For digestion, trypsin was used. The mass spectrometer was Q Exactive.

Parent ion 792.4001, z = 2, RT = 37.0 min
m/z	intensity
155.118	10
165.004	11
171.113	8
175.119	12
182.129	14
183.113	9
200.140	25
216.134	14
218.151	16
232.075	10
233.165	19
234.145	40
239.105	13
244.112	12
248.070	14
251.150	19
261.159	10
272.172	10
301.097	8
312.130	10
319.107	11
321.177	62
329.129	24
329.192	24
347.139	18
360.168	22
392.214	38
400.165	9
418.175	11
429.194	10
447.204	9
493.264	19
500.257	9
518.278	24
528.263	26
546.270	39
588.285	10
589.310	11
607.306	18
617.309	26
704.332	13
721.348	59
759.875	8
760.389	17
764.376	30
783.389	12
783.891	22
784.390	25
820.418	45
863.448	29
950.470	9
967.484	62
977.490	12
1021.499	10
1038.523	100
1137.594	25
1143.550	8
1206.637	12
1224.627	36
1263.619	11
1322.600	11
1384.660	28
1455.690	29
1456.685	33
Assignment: KAC[+57.0215]SVAFVNNTASSK - 99%
PTMs: carbamidomethylation on C3
Monoisotopic mass: 1582.7773 Da
Share of listed intensity explained: 81%
Cleavages seen: 13 of 14
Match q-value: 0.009
Neutral mass: 1582.786 Da
Annotated peaks:
234.145 y2
321.177 y3
392.214 y4
493.264 y5
607.306 y6
721.348 y7
820.418 y8
967.484 y9
1038.523 y10
1137.594 y11
1224.627 y12
1384.660 y13
1455.690 y14
200.140 b2
360.168 b3
447.204 b4
546.270 b5
617.309 b6
764.376 b7
863.448 b8
977.490 b9
1263.619 b12
216.134 y2-H2O
1021.499 y10-NH3
182.129 b2-H2O
183.113 b2-NH3
429.194 b4-H2O
528.263 b5-H2O
588.285 b11-NH3 2+
518.278 a5
589.310 a6
783.389 p-H2O 2+
783.891 p-NH3 2+
171.113 VA internal
232.075 AC[+57.0215] internal
248.070 C[+57.0215]S internal
301.097 AC[+57.0215]S-H2O internal
319.107 AC[+57.0215]S internal
329.129 C[+57.0215]SV-H2O internal
347.139 C[+57.0215]SV internal
418.175 AC[+57.0215]SV internal
784.390 p-NH3 2+ 13C
1456.685 y14 13C